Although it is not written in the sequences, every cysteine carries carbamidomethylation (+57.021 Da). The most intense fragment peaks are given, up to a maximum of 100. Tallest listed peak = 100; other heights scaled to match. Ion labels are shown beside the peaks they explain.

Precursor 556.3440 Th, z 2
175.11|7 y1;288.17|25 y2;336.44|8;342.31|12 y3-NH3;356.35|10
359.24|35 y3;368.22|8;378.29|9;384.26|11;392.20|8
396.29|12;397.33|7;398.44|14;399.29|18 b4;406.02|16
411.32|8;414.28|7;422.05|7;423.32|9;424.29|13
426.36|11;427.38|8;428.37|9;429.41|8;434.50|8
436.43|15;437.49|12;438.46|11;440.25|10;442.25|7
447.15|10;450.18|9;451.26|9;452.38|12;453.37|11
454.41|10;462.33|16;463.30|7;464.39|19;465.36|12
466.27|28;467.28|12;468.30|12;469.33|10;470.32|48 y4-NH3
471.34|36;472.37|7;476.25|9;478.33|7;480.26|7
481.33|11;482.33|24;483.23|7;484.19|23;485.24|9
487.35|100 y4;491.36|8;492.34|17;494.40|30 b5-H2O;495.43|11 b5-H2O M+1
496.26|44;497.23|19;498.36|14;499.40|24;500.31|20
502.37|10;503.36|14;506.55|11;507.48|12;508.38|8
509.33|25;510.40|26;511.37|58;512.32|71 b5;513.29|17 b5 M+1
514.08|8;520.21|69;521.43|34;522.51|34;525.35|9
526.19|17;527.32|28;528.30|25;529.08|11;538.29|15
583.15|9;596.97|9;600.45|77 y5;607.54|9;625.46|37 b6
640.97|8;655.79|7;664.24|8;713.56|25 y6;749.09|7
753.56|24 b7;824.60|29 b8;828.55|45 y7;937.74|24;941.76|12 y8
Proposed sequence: GLLDLIQALR
Assignment confidence: 0.99
Mods: none
Formula: C50H90N14O14
Monoisotopic mass: 1110.6761 Da
Precursor error: -2.4 ppm
Intensity explained: 34%
Cleavages seen: 8 of 9
Precursor neutral mass: 1110.673 Da
Peptide ends: one end was not made by the enzyme
Residues the ladder does not order: G1-L2

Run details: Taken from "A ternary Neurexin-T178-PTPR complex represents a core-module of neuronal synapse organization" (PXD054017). Species in the dataset: Mus musculus and Rattus norvegicus. Sample conditions: material: brain membrane fraction; genotype: HA-NLGN1 knock-in; treatment: affinity purification with anti-HA-NLGN1; method: Orbitrap Elite, CID top10. The peptides come from proteins digested with trypsin. Precursors were fragmented using CID. The fragment scans are low resolution (about ±0.5 m/z).